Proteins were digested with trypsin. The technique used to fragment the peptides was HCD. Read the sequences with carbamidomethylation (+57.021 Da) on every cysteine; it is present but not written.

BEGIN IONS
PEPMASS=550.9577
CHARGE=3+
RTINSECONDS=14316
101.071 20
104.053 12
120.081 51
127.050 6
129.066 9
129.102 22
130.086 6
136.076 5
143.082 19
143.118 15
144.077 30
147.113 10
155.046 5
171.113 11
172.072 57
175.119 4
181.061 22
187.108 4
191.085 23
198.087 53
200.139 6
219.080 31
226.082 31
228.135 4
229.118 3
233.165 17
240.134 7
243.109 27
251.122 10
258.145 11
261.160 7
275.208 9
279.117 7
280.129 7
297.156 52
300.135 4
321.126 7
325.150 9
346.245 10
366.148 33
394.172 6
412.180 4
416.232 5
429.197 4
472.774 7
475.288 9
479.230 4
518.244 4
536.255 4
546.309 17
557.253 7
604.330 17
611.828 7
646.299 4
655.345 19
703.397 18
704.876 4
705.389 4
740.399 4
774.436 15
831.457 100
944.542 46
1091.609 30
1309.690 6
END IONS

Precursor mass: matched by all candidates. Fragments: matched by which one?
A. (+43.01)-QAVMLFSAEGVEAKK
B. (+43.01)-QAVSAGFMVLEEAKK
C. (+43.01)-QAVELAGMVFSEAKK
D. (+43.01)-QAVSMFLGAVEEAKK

Answer: D
b and y ions with a match: 12 for A, 12 for B, 10 for C and 20 for D.

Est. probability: 99%
Fragment annotation: [(147.113, "y1"), (275.208, "y2"), (346.245, "y3"), (475.288, "y4"), (604.330, "y5"), (703.397, "y6"), (774.436, "y7"), (831.457, "y8"), (416.232, "y8++"), (944.542, "y9"), (472.774, "y9++"), (1091.609, "y10"), (546.309, "y10++"), (611.828, "y11++"), (1309.690, "y12"), (655.345, "y12++"), (704.876, "y13++"), (740.399, "y14++"), (172.072, "b1"), (243.109, "b2"), (129.102, "y1-H2O"), (130.086, "y1-NH3"), (226.082, "b2-NH3"), (325.150, "b3-NH3"), (412.180, "b4-NH3"), (144.077, "a1"), (129.066, "internal GA"), (143.118, "internal AV-CO"), (171.113, "internal AV"), (187.108, "internal VS"), (191.085, "internal SM-CO"), (200.139, "internal AK"), (219.080, "internal SM"), (228.135, "internal GAV"), (229.118, "internal VE"), (233.165, "internal FL-CO"), (240.134, "internal AVS-H2O"), (251.122, "internal MF-CO"), (258.145, "internal AVS"), (261.160, "internal FL"), (279.117, "internal MF"), (366.148, "internal SMF"), (429.197, "internal AVEE"), (479.230, "internal SMFL"), (101.071, "Q immonium"), (104.053, "M immonium"), (120.081, "F immonium")]